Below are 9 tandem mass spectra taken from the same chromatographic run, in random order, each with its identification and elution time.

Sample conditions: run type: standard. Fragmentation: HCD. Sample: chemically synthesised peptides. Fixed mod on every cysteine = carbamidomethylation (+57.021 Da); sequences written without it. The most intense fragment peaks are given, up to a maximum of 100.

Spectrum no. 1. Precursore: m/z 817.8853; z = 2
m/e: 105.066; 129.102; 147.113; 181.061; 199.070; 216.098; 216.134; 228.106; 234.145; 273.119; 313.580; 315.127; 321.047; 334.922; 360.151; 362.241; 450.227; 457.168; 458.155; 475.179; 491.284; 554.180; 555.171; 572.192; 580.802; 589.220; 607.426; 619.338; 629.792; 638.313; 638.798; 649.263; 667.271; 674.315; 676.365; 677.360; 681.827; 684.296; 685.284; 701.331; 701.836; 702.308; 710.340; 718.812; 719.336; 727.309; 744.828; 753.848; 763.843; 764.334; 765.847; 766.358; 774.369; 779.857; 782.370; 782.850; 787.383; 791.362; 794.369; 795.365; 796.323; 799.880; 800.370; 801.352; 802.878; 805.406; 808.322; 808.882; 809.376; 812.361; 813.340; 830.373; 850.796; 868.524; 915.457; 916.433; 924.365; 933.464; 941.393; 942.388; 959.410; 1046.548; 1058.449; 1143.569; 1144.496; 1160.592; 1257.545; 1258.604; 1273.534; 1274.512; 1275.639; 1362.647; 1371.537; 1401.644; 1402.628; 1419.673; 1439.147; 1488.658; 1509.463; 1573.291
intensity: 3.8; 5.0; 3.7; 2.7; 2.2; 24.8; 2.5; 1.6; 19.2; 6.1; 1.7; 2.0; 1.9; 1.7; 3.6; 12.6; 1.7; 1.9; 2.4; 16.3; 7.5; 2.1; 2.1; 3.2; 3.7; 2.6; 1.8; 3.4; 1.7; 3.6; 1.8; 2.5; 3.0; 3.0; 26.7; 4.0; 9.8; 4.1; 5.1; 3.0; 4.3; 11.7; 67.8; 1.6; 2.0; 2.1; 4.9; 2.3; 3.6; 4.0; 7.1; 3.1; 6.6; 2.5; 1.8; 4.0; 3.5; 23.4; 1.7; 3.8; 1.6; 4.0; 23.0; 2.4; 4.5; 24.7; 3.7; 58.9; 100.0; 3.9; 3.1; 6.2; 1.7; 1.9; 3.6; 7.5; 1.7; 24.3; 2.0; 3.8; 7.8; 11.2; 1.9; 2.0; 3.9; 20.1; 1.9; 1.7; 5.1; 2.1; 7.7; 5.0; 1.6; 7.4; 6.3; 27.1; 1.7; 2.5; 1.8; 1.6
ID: SQGSDNLQEGQEKSK (confident)
Peak assignments: y1-H2O at 129.10; y1 at 147.11; b2-NH3 at 199.07; b2 at 216.10; y2-H2O at 216.13; y2 at 234.15; b3 at 273.12; b4 at 360.15; y3 at 362.24; b5-H2O at 457.17; b5-NH3 at 458.16; b5 at 475.18; y4 at 491.28; b6-NH3 at 572.19; y10++ at 580.80; b6 at 589.22; y5 at 619.34; y11-NH3++ at 629.79; y11++ at 638.31; a7 at 674.32; y6 at 676.37; y12++ at 681.83; b7-H2O at 684.30; b7-NH3 at 685.28; y13-H2O++ at 701.33; y13-NH3++ at 701.84; b7 at 702.31; y13++ at 710.34; b14++ at 744.83; y14-NH3++ at 765.85; y14++ at 774.37; y7 at 805.41; prec-H2O++ at 808.88; prec-NH3++ at 809.38; b8-H2O at 812.36; b8-NH3 at 813.34; b8 at 830.37; y8-H2O at 915.46; y8-NH3 at 916.43; y8 at 933.46; b9-H2O at 941.39; b9-NH3 at 942.39; b9 at 959.41; y9 at 1046.55; y10-NH3 at 1143.57; b11 at 1144.50; y10 at 1160.59; y11-NH3 at 1258.60; b12 at 1273.53; y12 at 1362.65; y13-NH3 at 1402.63; y13 at 1419.67; b14 at 1488.66
Retention time: 11.5 min

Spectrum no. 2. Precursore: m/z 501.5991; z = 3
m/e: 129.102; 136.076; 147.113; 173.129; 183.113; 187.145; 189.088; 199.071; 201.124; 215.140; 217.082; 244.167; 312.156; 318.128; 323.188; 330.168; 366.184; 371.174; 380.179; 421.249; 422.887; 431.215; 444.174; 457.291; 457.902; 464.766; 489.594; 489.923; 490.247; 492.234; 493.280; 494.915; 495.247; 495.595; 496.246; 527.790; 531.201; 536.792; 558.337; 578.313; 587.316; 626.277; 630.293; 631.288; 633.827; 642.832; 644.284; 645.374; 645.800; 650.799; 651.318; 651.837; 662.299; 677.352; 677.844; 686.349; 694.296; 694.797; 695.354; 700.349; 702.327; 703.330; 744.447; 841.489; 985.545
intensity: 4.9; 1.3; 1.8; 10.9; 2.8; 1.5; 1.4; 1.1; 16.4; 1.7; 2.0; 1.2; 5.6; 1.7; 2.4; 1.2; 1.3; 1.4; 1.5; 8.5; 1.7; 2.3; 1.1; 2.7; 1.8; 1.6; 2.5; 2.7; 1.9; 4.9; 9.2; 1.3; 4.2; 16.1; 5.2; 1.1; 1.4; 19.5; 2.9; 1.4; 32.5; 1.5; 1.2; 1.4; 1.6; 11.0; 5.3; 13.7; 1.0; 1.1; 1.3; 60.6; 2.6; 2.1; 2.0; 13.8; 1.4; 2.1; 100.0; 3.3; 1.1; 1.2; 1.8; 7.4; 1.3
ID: ISETSGSPVSTGRPK (confident)
Peak assignments: y1-H2O at 129.10; y1 at 147.11; a2 at 173.13; b2-H2O at 183.11; int TS at 189.09; int SE-H2O at 199.07; b2 at 201.12; int SE at 217.08; y2 at 244.17; b3-H2O at 312.16; int SET at 318.13; y6++ at 323.19; b3 at 330.17; y8++ at 421.25; b4 at 431.22; y4 at 457.29; y9++ at 464.77; y10++ at 493.28; prec-H2O+++ at 495.60; y11-H2O++ at 527.79; y11++ at 536.79; y5 at 558.34; y12-H2O++ at 578.31; y12++ at 587.32; y13-H2O++ at 642.83; b7-H2O at 644.28; y6 at 645.37; y13++ at 651.84; b7 at 662.30; y14-H2O++ at 686.35; y14++ at 695.35; y8 at 841.49; y10 at 985.55
Retention time: 17.7 min

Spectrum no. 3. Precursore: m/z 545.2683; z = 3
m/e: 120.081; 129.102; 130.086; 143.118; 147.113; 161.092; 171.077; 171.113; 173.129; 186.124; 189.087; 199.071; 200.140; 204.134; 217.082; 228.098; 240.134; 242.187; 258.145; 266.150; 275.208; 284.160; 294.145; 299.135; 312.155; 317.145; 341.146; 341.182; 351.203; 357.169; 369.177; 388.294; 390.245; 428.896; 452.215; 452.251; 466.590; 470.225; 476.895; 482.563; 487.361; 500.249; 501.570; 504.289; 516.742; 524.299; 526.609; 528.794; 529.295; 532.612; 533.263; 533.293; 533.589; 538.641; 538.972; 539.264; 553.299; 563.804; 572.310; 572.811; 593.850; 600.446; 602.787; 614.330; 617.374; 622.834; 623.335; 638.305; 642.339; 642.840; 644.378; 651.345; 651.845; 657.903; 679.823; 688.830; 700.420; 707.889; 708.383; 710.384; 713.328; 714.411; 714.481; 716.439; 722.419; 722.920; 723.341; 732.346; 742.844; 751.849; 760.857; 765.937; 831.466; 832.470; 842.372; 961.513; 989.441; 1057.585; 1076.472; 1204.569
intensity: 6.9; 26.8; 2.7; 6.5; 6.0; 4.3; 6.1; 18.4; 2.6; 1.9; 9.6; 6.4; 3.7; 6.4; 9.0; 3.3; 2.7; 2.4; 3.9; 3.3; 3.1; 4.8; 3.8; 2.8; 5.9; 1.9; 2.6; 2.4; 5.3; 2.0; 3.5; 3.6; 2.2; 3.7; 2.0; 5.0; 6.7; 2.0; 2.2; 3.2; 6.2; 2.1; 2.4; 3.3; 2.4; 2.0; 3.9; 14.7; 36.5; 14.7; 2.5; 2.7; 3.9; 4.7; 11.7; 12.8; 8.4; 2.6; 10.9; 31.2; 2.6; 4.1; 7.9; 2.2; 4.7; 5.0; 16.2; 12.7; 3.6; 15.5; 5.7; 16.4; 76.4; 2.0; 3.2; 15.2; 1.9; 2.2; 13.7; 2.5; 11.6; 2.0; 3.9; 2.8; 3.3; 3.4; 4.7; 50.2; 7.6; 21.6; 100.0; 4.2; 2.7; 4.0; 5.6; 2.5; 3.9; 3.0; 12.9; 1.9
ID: LGSTAKSFECTTFGK (confident)
Peak assignments: Imm-F at 120.08; y1-H2O at 129.10; y1-NH3 at 130.09; a2 at 143.12; y1 at 147.11; int ST-CO at 161.09; int ST-H2O at 171.08; b2 at 171.11; y2-H2O at 186.12; int ST at 189.09; int AK at 200.14; y2 at 204.13; b3-H2O at 240.13; b3 at 258.15; int GSTA at 317.15; b4-H2O at 341.18; y3 at 351.20; y6++ at 357.17; y4 at 452.25; prec-H2O+++ at 539.26; y5 at 553.30; y10++ at 602.79; y11++ at 638.31; y12-H2O++ at 679.82; y12++ at 688.83; y6 at 713.33; y13-H2O++ at 723.34; y13++ at 732.35; y14-H2O++ at 751.85; y14++ at 760.86; y7 at 842.37; y8 at 989.44; y9 at 1076.47; y10 at 1204.57
Retention time: 28.6 min

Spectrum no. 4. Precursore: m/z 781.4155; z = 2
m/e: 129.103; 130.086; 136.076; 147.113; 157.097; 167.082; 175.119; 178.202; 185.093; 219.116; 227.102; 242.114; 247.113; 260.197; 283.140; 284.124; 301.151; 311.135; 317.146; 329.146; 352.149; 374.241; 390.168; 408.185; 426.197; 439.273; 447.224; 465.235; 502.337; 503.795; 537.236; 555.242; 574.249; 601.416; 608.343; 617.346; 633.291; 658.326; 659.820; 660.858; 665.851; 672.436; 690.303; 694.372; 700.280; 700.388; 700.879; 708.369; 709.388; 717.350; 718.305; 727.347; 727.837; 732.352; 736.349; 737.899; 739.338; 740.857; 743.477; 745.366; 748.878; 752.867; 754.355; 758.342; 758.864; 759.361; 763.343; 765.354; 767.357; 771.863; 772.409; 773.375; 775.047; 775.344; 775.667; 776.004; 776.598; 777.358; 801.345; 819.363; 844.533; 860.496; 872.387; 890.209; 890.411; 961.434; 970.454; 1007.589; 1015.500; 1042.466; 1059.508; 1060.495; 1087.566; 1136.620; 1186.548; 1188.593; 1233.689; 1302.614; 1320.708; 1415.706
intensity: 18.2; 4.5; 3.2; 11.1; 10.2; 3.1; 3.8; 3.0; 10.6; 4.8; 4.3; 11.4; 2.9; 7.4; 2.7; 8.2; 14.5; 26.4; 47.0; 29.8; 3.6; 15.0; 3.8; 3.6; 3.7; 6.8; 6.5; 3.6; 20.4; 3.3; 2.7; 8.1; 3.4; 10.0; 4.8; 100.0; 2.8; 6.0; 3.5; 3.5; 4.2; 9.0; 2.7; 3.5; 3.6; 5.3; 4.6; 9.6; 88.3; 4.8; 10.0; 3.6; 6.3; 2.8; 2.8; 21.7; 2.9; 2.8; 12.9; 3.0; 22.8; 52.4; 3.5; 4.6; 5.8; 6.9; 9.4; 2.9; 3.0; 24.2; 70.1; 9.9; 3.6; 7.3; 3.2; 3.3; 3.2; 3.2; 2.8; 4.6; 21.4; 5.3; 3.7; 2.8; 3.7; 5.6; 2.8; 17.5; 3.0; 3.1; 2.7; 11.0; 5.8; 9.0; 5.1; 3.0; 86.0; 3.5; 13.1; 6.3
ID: SGPSPEYTAAVKNIK (confident)
Peak assignments: y1-H2O at 129.10; y1-NH3 at 130.09; Imm-Y at 136.08; y1 at 147.11; int PS-CO at 157.10; int PS-H2O at 167.08; int PS at 185.09; int PE at 227.10; b3 at 242.11; y2 at 260.20; a4 at 301.15; b4-H2O at 311.14; b4 at 329.15; y3 at 374.24; int PEY at 390.17; b5-H2O at 408.19; b5 at 426.20; y4 at 502.34; b6-H2O at 537.24; b6 at 555.24; int PSPEY at 574.25; y11-H2O++ at 608.34; y11++ at 617.35; int PEYTAA at 633.29; y12++ at 660.86; y6 at 672.44; b7-H2O at 700.28; y13-H2O++ at 700.39; y13-NH3++ at 700.88; b14++ at 708.37; y13++ at 709.39; b7 at 718.31; y14++ at 737.90; y7 at 743.48; prec-H2O++ at 772.41; b8-H2O at 801.35; b8 at 819.36; y8 at 844.53; b9-H2O at 872.39; b10 at 961.43; y9 at 1007.59; b11-H2O at 1042.47; b11 at 1060.50; y10 at 1136.62; b12 at 1188.59; y11 at 1233.69; b13 at 1302.61; y12 at 1320.71; b14 at 1415.71
Retention time: 27.1 min

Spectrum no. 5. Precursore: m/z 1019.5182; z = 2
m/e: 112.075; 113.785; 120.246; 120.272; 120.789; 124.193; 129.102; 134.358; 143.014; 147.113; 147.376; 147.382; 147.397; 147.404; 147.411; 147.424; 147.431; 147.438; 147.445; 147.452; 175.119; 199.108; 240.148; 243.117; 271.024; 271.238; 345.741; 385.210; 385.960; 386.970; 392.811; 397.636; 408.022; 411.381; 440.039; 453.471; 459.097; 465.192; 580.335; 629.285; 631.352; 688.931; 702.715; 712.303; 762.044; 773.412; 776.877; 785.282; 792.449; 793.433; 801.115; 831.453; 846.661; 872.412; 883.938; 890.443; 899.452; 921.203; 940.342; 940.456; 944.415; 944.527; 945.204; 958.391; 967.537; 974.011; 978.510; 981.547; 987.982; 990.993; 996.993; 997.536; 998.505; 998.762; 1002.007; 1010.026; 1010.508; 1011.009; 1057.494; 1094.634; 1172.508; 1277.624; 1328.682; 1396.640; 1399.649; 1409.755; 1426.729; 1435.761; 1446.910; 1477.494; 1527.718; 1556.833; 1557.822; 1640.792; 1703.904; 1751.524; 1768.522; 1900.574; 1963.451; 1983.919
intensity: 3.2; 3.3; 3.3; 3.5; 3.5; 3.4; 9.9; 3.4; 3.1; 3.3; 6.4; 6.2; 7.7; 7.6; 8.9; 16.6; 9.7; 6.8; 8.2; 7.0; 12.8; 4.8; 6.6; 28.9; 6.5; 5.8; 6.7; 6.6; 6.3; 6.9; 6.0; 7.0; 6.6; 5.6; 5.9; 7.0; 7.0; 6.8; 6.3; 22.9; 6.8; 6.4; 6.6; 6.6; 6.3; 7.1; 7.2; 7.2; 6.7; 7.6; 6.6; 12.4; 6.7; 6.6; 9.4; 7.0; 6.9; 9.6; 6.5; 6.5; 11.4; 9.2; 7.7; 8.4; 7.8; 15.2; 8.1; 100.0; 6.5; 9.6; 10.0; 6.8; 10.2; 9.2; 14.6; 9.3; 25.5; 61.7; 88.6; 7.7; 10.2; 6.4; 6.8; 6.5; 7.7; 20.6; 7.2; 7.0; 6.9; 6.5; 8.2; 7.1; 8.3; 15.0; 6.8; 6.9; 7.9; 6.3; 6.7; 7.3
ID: IQRIQNLDLWEFFCR (confident)
Peak assignments: y1 at 175.12; y3-NH3 at 465.19; y4 at 629.29; y13-NH3++ at 890.44; y6 at 944.42; b8 at 981.55; prec-H2O++ at 1010.51; prec-NH3++ at 1011.01; y7 at 1057.49; b9 at 1094.63; y8 at 1172.51; y10 at 1399.65; b11 at 1409.76; y11 at 1527.72; b12 at 1556.83; y12 at 1640.79; b13 at 1703.90
Retention time: 54.9 min

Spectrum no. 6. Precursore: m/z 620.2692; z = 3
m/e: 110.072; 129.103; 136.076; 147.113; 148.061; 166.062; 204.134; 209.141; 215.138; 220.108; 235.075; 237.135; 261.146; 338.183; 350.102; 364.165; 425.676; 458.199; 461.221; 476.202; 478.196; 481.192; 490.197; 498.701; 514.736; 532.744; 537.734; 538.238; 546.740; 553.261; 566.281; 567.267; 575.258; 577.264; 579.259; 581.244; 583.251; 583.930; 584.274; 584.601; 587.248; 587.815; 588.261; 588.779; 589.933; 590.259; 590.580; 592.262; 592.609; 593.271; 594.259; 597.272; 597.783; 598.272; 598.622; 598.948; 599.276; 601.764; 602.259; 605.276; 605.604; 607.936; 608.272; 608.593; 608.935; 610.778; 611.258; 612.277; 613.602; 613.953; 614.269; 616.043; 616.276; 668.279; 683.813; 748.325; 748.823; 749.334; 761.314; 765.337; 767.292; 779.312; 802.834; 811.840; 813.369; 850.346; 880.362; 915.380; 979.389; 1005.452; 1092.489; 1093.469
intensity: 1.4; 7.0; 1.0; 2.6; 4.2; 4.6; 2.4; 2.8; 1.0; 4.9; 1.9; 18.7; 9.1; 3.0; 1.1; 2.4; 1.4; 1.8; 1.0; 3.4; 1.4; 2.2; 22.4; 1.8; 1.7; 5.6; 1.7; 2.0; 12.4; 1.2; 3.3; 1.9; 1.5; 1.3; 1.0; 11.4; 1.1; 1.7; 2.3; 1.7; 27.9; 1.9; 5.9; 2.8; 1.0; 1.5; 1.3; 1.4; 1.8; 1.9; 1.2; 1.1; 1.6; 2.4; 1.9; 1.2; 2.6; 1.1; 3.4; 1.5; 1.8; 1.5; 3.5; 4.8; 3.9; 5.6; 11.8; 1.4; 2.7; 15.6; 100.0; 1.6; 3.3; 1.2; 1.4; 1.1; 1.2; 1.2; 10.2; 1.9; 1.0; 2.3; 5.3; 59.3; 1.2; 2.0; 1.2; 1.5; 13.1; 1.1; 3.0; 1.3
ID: VHTGERPWECNECGK (confident)
Peak assignments: Imm-H at 110.07; y1-H2O at 129.10; y1 at 147.11; y2 at 204.13; a2 at 209.14; b2 at 237.14; b3 at 338.18; y3 at 364.17; y14+++ at 587.25; prec-H2O+++ at 614.27; y10++ at 668.28; b12++ at 748.33; b12++ iso1 at 748.82; y12++ at 761.31; y13-H2O++ at 802.83; y13++ at 811.84; y14++ at 880.36
Retention time: 18.7 min

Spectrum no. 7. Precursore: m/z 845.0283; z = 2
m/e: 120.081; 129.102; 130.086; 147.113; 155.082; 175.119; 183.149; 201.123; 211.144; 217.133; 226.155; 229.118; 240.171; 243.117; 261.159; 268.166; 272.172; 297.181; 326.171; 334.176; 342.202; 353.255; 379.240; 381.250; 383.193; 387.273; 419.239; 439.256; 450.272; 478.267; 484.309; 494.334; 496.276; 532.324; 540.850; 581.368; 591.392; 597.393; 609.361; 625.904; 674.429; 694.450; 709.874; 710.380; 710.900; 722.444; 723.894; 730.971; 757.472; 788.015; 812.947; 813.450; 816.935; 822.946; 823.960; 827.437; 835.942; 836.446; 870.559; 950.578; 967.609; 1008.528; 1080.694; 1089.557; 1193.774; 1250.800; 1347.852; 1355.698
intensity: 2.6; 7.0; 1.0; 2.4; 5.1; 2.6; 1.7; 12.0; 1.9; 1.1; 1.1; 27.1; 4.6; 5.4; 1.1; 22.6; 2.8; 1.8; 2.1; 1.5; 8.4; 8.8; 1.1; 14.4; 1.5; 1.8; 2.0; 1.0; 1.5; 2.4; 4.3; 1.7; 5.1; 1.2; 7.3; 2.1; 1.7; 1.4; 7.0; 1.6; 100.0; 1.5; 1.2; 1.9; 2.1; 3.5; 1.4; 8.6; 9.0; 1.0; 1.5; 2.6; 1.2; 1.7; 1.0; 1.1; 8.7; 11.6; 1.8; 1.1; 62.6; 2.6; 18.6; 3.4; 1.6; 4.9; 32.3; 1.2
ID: DLLPGILPLPKLFPR (confident)
Peak assignments: Imm-F at 120.08; int PG at 155.08; y1 at 175.12; int LP-CO at 183.15; a2 at 201.12; int LP at 211.14; int PK at 226.16; b2 at 229.12; int LF at 261.16; int LPG at 268.17; y2 at 272.17; b3 at 342.20; int LLPG at 381.25; y3 at 419.24; b4 at 439.26; b5-H2O at 478.27; y8++ at 484.31; b5 at 496.28; y4 at 532.32; y9++ at 540.85; a6 at 581.37; y10++ at 597.39; b6 at 609.36; y11++ at 625.90; y12++ at 674.43; a7 at 694.45; b7 at 722.44; y13++ at 730.97; y6 at 757.47; y7 at 870.56; y8-NH3 at 950.58; y8 at 967.61; y9 at 1080.69; y10 at 1193.77; y11 at 1250.80; y12 at 1347.85
Retention time: 59.8 min

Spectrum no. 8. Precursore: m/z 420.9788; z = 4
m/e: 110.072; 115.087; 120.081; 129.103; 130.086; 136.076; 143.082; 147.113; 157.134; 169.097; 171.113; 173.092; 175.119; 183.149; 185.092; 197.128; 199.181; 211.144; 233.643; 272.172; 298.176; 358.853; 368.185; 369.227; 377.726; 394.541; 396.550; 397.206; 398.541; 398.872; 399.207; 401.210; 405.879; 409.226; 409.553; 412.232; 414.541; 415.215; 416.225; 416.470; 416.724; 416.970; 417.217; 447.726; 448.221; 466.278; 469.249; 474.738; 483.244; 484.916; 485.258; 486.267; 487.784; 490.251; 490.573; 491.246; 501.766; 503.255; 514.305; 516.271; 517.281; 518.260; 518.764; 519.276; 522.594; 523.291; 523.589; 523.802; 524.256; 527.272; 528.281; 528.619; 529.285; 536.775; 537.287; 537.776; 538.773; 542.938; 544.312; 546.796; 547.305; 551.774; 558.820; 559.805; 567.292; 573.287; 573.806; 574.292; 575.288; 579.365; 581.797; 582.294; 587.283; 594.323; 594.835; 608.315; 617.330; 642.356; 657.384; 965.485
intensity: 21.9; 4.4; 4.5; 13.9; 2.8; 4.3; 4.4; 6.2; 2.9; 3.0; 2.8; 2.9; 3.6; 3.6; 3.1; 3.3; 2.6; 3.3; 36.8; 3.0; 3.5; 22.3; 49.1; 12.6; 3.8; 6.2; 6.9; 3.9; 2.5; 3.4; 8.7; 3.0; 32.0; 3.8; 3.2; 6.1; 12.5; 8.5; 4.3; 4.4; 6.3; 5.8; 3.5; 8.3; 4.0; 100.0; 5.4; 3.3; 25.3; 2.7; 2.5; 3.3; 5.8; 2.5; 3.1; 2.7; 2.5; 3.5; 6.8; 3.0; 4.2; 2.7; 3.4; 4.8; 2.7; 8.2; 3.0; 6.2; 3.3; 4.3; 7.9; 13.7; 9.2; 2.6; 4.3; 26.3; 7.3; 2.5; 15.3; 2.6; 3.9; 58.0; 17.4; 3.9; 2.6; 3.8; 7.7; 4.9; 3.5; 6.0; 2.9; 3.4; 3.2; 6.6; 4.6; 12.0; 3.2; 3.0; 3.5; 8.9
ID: PQRPAETNAHLPPPR (confident)
Peak assignments: Imm-H at 110.07; int PA at 169.10; y1 at 175.12; int LP-CO at 183.15; int LP at 211.14; y4++ at 233.64; y2 at 272.17; b10+++ at 368.19; y3 at 369.23; b11+++ at 405.88; prec-NH3++++ at 416.72; prec-NH3++++ iso1 at 416.97; prec-NH3++++ iso2 at 417.22; b8++ at 447.73; y4 at 466.28; b9++ at 483.24; y14+++ at 528.62; b10++ at 551.77; y5 at 579.37; b11++ at 608.32; b9 at 965.49
Retention time: 17.8 min

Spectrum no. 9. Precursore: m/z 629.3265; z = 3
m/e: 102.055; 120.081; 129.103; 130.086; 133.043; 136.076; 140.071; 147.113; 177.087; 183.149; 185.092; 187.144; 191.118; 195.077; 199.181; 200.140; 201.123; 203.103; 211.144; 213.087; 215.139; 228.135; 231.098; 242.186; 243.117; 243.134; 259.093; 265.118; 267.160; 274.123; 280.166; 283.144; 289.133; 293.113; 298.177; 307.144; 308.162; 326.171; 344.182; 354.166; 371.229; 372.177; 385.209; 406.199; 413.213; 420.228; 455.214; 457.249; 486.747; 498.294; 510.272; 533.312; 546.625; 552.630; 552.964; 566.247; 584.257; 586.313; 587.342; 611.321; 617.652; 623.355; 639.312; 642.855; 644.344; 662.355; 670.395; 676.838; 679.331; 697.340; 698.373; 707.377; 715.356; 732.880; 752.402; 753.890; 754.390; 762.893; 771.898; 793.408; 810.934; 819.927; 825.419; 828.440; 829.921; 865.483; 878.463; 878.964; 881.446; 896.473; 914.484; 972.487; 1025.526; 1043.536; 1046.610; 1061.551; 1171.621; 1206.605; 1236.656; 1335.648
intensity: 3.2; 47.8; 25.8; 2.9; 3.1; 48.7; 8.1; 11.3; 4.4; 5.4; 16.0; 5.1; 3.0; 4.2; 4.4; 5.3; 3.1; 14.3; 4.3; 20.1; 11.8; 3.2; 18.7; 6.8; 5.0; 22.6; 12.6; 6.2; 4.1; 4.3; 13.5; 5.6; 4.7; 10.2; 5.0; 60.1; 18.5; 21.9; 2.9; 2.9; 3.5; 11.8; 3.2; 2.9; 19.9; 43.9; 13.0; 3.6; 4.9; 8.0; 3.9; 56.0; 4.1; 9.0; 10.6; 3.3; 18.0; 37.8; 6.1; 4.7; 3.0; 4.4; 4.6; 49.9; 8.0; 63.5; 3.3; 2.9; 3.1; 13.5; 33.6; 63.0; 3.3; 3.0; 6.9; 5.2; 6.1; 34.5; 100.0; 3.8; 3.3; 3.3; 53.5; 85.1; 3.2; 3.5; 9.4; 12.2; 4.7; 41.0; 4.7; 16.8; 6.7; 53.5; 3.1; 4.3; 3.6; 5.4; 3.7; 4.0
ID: ETLEELKAFYELICK (confident)
Peak assignments: a1 at 102.06; Imm-F at 120.08; y1-H2O at 129.10; y1-NH3 at 130.09; Imm-C(cam) at 133.04; Imm-Y at 136.08; y1 at 147.11; int TL-CO at 187.14; int KA at 200.14; a2 at 203.10; b2-H2O at 213.09; int TL at 215.14; b2 at 231.10; int LK at 242.19; int LE at 243.13; int EE at 259.09; int YE-CO at 265.12; y4++ at 267.16; int IC at 274.12; y2-H2O at 289.13; int YE at 293.11; y2 at 307.14; b3-H2O at 326.17; b3 at 344.18; int LEE-H2O at 354.17; int ELK at 371.23; int LEE at 372.18; int YEL at 406.20; y6++ at 413.21; y3 at 420.23; b4-H2O at 455.21; y7++ at 486.75; int KAFY at 510.27; y4 at 533.31; y13+++ at 552.63; y13+++ iso1 at 552.96; b5-H2O at 584.26; y9++ at 586.31; y10++ at 642.86; y5-H2O at 644.34; y5 at 662.36; b6-H2O at 697.34; y11-H2O++ at 698.37; y11++ at 707.38; b6 at 715.36; y12-H2O++ at 762.89; y12++ at 771.90; y13-NH3++ at 819.93; y6 at 825.42; y13++ at 828.44; y14++ at 878.96; b8-H2O at 896.47; b8 at 914.48; y7 at 972.49; b9 at 1061.55; y9 at 1171.62; b10-H2O at 1206.61; b11-H2O at 1335.65
Retention time: 54.0 min